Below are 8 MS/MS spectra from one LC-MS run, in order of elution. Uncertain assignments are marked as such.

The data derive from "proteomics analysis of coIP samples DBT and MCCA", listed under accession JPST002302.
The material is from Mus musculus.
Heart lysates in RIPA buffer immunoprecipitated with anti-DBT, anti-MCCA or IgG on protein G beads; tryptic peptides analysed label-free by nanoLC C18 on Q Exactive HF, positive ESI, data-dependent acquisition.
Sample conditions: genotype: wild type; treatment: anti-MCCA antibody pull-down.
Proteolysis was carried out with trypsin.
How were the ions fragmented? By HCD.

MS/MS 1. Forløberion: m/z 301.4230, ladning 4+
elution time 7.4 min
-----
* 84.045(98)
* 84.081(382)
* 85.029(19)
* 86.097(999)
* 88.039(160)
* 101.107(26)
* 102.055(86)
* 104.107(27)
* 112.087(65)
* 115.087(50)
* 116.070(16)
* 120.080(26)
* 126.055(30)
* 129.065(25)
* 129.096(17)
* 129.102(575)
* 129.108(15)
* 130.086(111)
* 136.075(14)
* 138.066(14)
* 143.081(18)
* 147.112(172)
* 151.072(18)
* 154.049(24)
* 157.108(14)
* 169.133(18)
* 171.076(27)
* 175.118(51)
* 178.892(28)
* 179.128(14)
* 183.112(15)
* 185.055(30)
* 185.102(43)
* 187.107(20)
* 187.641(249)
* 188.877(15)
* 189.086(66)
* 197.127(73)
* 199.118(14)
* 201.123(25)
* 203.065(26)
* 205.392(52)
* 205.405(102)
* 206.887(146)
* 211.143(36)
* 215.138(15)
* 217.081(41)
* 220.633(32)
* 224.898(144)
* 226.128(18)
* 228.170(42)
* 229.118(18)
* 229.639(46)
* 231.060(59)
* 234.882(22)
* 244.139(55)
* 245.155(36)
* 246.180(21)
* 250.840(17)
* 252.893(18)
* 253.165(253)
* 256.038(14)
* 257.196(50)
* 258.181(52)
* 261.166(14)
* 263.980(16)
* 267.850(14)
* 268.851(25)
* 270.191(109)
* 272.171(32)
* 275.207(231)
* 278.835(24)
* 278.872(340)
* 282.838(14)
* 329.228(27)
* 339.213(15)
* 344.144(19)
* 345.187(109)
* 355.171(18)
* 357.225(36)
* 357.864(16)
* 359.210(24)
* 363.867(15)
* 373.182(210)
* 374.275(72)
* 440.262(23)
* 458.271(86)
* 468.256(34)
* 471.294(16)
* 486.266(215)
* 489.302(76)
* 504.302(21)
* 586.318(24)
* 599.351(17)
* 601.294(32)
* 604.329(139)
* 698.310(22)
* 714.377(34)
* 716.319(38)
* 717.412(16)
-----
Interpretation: LRSEIDN[Deamidated]VKK
Probability: 99%
Chemical formula: C51H91N15O18
Cleavages seen: 9 of 9
Neutral mass: 1201.663 Da
Annotated peaks:
y1: 147.112
y2: 275.207
y3: 374.275
y3 2+: 187.641
y4: 489.302
y4 2+: 245.155
y5: 604.329
y6: 717.412
y6 2+: 359.210
y9 3+: 363.867
b2: 270.191
b3: 357.225
b4: 486.266
b5: 599.351
b6: 714.377
y1-H2O: 129.102
y1-NH3: 130.086
y2-H2O: 257.196
y2-NH3: 258.181
y3-NH3 2+: 179.128
y4-H2O: 471.294
y5-H2O: 586.318
b2-NH3: 253.165
b3-H2O: 339.213
b4-H2O: 468.256
a3: 329.228
a4: 458.271
internal SE-CO: 189.086
internal ID-CO: 201.123
internal DN[Deamidated]-CO: 203.065
internal SE: 217.081
internal RS-H2O: 226.128
internal VK: 228.170
internal ID: 229.118
internal DN[Deamidated]: 231.060
internal RS: 244.139
internal IDN[Deamidated]: 344.144
internal RSE-H2O: 355.171
internal RSE: 373.182
imm. E-H2O: 84.045
imm. K-NH3: 84.081
imm. L/I: 86.097
imm. D: 88.039
imm. K: 101.107
imm. E: 102.055
imm. R-NH3: 112.087

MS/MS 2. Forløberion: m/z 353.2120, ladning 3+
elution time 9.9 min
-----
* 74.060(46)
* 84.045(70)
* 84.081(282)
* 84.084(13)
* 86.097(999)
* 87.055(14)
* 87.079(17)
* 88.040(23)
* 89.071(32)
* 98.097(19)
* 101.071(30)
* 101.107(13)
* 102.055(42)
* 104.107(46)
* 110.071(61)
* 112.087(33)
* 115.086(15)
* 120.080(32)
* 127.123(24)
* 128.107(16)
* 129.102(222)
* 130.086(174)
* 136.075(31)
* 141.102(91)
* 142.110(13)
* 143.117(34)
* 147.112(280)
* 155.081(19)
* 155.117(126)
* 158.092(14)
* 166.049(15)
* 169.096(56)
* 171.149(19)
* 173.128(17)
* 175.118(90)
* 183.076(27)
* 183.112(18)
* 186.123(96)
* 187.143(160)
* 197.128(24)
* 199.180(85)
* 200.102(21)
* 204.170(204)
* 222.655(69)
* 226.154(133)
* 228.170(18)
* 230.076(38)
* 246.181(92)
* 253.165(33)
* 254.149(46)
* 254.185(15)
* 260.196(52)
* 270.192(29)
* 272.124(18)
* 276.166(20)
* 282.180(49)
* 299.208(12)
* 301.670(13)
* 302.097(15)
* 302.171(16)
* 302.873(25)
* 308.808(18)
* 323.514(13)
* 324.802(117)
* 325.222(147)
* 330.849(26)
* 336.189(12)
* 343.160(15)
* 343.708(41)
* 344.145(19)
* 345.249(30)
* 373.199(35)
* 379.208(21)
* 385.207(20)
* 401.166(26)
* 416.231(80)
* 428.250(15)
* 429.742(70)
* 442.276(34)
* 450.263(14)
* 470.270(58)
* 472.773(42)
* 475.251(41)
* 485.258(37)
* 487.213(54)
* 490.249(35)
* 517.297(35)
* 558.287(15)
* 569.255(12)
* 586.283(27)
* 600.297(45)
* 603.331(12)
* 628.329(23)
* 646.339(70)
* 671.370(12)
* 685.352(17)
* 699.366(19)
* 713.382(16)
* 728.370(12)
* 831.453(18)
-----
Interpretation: LIK[Carbamidomethyl]EGDVVK
Probability: 75%
Runners-up: something unlisted 25%
Neutral mass: 1056.614 Da
Annotated peaks:
y1: 147.112
y1 2+: 74.060
y2: 246.181
y3: 345.249
y3 2+: 173.128
y5: 517.297
y6: 646.339
y7: 831.453
y7 2+: 416.231
y8 2+: 472.773
b6: 713.382
y1-H2O: 129.102
y1-NH3: 130.086
y2-H2O: 228.170
y6-H2O: 628.329
a2: 199.180
internal GDV: 272.124
internal EGD: 302.097
internal EGDV: 401.166
internal IK[Carbamidomethyl]E: 428.250
internal K[Carbamidomethyl]EGD: 487.213
imm. E-H2O: 84.045
imm. K-NH3: 84.081
imm. L/I: 86.097
imm. D: 88.040
imm. K: 101.107
imm. E: 102.055

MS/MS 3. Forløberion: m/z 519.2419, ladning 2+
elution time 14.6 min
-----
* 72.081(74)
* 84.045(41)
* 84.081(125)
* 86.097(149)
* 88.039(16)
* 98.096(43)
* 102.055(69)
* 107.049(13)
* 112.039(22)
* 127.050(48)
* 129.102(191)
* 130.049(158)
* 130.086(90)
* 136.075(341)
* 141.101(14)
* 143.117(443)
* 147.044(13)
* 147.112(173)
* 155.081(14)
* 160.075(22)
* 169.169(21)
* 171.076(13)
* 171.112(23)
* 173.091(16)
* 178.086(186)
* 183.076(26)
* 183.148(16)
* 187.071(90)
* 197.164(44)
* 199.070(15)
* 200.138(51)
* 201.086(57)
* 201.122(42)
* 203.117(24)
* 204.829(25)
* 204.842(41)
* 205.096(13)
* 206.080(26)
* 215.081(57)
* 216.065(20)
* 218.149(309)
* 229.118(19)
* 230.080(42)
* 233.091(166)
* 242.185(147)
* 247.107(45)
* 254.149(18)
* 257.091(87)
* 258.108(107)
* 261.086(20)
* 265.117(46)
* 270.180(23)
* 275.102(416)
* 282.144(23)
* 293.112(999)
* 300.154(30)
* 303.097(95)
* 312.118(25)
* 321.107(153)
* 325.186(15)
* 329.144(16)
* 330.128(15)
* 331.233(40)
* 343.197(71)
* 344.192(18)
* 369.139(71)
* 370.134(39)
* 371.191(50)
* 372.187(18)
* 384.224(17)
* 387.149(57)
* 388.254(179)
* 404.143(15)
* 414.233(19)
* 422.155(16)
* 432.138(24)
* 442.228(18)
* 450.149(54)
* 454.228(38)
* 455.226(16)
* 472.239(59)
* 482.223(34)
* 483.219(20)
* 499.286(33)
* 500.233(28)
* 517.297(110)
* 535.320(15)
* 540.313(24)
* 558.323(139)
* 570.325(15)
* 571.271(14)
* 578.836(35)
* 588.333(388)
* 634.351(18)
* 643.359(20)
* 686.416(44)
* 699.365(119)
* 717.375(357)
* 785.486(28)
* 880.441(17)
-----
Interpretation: [Acetyl]-DYEAEGIAK
Probability: 75%
Runners-up: something unlisted 25%
Neutral mass: 1036.469 Da
Annotated peaks:
y1: 147.112
y2: 218.149
y3: 331.233
y4: 388.254
y5: 517.297
y6: 588.333
y7: 717.375
y8: 880.441
b2: 321.107
b3: 450.149
y1-H2O: 129.102
y1-NH3: 130.086
y2-H2O: 200.138
y2-NH3: 201.122
y5-H2O: 499.286
y6-H2O: 570.325
y7-H2O: 699.365
b2-H2O: 303.097
b3-H2O: 432.138
a1: 130.049
a2: 293.112
a3: 422.155
internal GI-CO: 143.117
internal GI: 171.112
internal EA-CO: 173.091
internal EA-H2O: 183.076
internal EG: 187.071
internal EA: 201.086
internal AEG: 258.108
internal EGI-H2O: 282.144
internal EGI: 300.154
internal EAE-H2O: 312.118
internal EAE: 330.128
internal AEGI: 371.191
internal EAEG: 387.149
imm. E-H2O: 84.045
imm. K-NH3: 84.081
imm. L/I: 86.097
imm. D: 88.039
imm. E: 102.055
imm. Y: 136.075

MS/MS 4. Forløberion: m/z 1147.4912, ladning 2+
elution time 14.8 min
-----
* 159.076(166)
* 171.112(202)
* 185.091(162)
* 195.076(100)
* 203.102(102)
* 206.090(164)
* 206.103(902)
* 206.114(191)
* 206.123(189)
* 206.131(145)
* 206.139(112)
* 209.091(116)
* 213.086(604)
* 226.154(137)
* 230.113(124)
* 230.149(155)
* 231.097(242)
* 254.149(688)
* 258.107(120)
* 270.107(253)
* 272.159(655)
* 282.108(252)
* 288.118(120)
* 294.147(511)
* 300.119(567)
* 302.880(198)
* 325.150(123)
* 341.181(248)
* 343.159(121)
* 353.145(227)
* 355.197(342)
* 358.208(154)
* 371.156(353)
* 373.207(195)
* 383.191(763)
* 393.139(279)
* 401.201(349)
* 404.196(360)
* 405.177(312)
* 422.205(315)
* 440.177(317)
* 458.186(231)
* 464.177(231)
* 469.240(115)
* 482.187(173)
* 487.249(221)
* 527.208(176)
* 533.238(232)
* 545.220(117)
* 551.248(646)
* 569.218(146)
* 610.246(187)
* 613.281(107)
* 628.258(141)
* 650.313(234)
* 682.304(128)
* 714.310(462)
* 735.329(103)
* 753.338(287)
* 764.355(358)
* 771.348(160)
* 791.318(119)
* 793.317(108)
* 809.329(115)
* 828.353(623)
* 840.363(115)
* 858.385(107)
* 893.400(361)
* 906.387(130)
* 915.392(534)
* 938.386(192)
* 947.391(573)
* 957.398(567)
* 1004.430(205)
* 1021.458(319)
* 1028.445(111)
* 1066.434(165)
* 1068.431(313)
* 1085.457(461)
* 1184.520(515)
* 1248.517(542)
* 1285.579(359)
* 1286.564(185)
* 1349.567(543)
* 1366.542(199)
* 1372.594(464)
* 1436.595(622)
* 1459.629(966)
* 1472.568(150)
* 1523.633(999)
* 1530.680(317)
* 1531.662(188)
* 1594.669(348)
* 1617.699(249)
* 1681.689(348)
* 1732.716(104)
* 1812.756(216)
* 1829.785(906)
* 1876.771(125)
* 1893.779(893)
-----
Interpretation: LGTQ[Deamidated]PDSASSTYQENYEQM[Oxidation]K
Probability: 99%
Chemical formula: C95H144N24O40S
Cleavages seen: 16 of 19
Source protein: Methylcrotonoyl-CoA carboxylase beta chain, mitochondrial (Mccc2, Q3ULD5)
Position in protein: 31-50
Neutral mass: 2292.968 Da
Annotated peaks:
y2: 294.147
y3: 422.205
y4: 551.248
y5: 714.310
y6: 828.353
y7: 957.398
y8: 1085.457
y9: 1248.517
y10: 1349.567
y11: 1436.595
y12: 1523.633
y13: 1594.669
y14: 1681.689
y16: 1893.779
y16 2+: 947.391
b2: 171.112
b3: 272.159
b4: 401.201
b6: 613.281
b8: 771.348
b9: 858.385
y2-CH4SO: 230.149
y3-CH4SO: 358.208
y3-H2O: 404.196
y3-NH3: 405.177
y4-CH4SO: 487.249
y4-H2O: 533.238
y5-CH4SO: 650.313
y6-CH4SO: 764.355
y7-CH4SO: 893.400
y8-CH4SO: 1021.458
y8-NH3: 1068.431
y9-CH4SO: 1184.520
y11-CH4SO: 1372.594
y12-CH4SO: 1459.629
y14-CH4SO: 1617.699
y15-CH4SO: 1732.716
y16-CH4SO: 1829.785
y16-CH4SO 2+: 915.392
y16-H2O 2+: 938.386
b3-H2O: 254.149
b4-H2O: 383.191
b7-H2O: 682.304
b8-H2O: 753.338
b9-H2O: 840.363
b11-H2O: 1028.445
a4: 373.207
internal GT: 159.076
internal PD-CO: 185.091
internal TQ[Deamidated]-CO: 203.102
internal PD: 213.086
internal QE-CO: 230.113
internal TQ[Deamidated]: 231.097
internal QE: 258.107
internal GTQ[Deamidated]-H2O: 270.107
internal PDS-H2O: 282.108
internal GTQ[Deamidated]: 288.118
internal PDS: 300.119
internal PDSA: 371.156
internal PDSAS: 458.186
internal PDSASS: 545.220

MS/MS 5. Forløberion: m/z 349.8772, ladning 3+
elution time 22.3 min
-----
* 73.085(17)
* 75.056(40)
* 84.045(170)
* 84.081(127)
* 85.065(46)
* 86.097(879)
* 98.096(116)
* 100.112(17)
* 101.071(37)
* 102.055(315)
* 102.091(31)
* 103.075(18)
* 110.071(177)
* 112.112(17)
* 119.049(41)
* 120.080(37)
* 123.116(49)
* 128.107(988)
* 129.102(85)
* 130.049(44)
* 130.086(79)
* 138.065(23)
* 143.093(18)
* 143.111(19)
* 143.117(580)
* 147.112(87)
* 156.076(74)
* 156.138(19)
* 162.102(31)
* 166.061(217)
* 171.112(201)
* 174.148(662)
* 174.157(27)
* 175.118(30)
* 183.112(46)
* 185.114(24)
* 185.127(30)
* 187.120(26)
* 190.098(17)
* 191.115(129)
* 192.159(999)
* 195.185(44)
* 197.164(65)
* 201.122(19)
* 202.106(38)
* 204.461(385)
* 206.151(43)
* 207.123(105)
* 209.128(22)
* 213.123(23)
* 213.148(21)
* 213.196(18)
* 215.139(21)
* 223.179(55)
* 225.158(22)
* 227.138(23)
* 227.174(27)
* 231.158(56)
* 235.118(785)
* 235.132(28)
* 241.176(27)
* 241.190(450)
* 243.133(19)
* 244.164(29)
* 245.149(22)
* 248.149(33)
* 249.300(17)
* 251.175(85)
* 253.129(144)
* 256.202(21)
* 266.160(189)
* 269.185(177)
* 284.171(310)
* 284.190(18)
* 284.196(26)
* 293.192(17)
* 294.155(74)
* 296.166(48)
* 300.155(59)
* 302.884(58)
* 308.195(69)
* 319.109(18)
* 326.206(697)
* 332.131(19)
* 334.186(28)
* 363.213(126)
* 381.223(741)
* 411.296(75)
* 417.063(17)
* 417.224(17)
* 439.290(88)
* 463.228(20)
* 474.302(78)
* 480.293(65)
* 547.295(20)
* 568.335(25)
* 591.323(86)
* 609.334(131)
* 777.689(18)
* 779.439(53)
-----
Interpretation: [Acetyl]-LIGIEVPHK
Probability: 85%
Runners-up: something unlisted 15%
Chemical formula: C49H82N12O13
Cleavages seen: 7 of 8
Source protein: Sarcalumenin (Srl, Q7TQ48)
Position in protein: 172-180
Neutral mass: 1046.610 Da
Annotated peaks:
y1: 147.112
y2: 284.171
y3: 381.223
y3 2+: 191.115
y4: 480.293
y5: 609.334
y7: 779.439
b2: 269.185
b3: 326.206
b4: 439.290
b5: 568.335
y1-H2O: 129.102
y1-NH3: 130.086
y2-H2O: 266.160
y3-H2O: 363.213
y5-H2O: 591.323
y5-H2O 2+: 296.166
b2-H2O: 251.175
b3-H2O: 308.195
a1: 128.107
a2: 241.190
a4: 411.296
internal IG-CO: 143.117
internal IG: 171.112
internal PH-CO: 207.123
internal IE-CO: 215.139
internal PH: 235.118
internal IE: 243.133
internal IGI: 284.196
internal GIE: 300.155
internal VPH: 334.186
internal EVPH: 463.228
imm. E-H2O: 84.045
imm. K-NH3: 84.081
imm. L/I: 86.097
imm. E: 102.055
imm. H: 110.071

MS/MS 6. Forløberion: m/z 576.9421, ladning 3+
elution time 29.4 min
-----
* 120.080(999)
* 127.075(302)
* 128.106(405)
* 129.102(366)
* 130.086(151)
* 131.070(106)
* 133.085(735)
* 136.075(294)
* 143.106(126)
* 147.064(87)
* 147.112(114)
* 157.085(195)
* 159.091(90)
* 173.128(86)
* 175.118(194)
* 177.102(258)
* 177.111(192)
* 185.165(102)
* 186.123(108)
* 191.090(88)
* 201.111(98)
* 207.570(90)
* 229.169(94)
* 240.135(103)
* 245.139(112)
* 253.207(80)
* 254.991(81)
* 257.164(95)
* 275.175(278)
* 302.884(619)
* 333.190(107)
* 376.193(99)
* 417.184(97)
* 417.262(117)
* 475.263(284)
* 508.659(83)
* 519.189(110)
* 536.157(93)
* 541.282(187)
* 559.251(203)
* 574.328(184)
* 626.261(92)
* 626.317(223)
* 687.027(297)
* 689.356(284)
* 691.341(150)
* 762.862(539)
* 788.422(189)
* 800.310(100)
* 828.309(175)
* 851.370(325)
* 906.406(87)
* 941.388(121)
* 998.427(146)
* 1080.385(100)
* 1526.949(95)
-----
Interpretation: GFGTDEQAIVDVVSNR with a sodium ion in place of a proton (+21.982 Da); the site is not settled
Probability: 90%
Source protein: Annexin A7 (Anxa7, Q07076)
Position in protein: 175-190
Neutral mass: 1727.804 Da
Annotated peaks:
y1: 175.118
y3: 376.193
y4: 475.263
y5: 574.328
y6: 689.356
y7: 788.422
y11 2+: 626.317
y14 2+: 762.862
b8: 828.309
b9: 941.388
a2: 177.102
a8: 800.310
imm. F: 120.080

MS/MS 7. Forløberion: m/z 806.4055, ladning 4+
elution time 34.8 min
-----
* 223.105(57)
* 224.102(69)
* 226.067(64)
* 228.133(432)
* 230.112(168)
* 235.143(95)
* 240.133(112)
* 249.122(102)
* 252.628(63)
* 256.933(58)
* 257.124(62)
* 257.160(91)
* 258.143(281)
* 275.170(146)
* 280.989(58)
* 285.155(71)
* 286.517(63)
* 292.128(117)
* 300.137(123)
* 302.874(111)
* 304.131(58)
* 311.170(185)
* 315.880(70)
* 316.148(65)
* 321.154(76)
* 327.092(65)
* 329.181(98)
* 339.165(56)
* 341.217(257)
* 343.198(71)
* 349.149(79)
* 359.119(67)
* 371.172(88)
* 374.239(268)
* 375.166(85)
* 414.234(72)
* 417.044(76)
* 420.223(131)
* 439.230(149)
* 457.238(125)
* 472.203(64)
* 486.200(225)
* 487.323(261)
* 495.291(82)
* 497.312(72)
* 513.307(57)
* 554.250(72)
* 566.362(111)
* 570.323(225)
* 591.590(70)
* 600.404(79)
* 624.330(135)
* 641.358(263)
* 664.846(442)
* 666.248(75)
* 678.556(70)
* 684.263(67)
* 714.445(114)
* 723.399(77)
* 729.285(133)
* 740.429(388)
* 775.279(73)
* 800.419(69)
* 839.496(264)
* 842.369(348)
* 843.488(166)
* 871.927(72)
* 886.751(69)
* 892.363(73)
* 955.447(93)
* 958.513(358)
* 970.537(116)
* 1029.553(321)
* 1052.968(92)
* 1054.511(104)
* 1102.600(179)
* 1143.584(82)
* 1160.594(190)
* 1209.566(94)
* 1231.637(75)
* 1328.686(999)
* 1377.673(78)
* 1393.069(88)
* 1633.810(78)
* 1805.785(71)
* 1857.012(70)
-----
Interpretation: NITQIAVVMGSC[Carbamidomethyl]TAGGAYVPAMADENIIVQK via the M+1 peak
Probability: 99%
Chemical formula: C138H229N37O45S3
Cleavages seen: 20 of 30
Source protein: Methylcrotonoyl-CoA carboxylase beta chain, mitochondrial (Mccc2, Q3ULD5)
Position in protein: 205-235
Neutral mass: 3221.593 Da (M+1 peak)
Annotated peaks:
y2: 275.170
y3: 374.239
y4: 487.323
y5: 600.404
y6: 714.445
y7: 843.488
y8: 958.513
y9: 1029.553
y10: 1160.594
y11: 1231.637
y12: 1328.686
y12 2+: 664.846
y20 2+: 1054.511
b2: 228.133
b3: 329.181
b4: 457.238
b5: 570.323
b6: 641.358
b7: 740.429
b8: 839.496
b9: 970.537
y2-H2O: 257.160
y2-NH3: 258.143
b3-H2O: 311.170
b4-H2O: 439.230
b6-NH3: 624.330
b7-NH3: 723.399
internal TQ: 230.112
internal AGGA: 257.124
internal GAY: 292.128
internal PAM: 300.137
internal NII: 341.217
internal ITQ: 343.198
internal GGAY: 349.149
internal DEN: 359.119
internal PAMA: 371.172
internal VMGS: 375.166
internal TQIA: 414.234
internal DENI: 472.203
internal PAMAD: 486.200

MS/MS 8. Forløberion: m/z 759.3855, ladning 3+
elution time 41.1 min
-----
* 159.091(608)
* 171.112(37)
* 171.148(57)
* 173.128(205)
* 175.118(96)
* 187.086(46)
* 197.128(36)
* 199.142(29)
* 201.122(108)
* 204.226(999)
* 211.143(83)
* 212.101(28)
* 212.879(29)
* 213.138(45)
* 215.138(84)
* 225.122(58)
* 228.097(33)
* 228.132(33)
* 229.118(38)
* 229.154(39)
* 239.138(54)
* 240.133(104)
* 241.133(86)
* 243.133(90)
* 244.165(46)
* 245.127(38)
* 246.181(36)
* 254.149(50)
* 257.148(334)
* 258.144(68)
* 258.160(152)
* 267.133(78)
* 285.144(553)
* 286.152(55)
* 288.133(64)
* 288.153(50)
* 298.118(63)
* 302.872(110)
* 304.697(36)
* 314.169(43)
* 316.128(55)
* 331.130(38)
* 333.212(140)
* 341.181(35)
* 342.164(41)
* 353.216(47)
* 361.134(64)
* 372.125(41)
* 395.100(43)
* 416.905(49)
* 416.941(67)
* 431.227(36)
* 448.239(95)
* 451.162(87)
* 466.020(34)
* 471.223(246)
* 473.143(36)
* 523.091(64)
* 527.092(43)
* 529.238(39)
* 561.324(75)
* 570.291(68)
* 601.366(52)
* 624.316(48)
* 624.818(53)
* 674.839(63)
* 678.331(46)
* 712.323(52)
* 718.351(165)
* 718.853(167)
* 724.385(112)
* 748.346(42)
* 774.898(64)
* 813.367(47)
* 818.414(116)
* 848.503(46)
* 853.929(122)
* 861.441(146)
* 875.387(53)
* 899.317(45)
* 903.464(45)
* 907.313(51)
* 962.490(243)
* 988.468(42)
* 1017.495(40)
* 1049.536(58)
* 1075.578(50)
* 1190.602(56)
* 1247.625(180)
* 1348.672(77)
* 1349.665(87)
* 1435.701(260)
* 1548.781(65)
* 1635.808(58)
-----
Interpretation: none found
Neutral mass: 2275.135 Da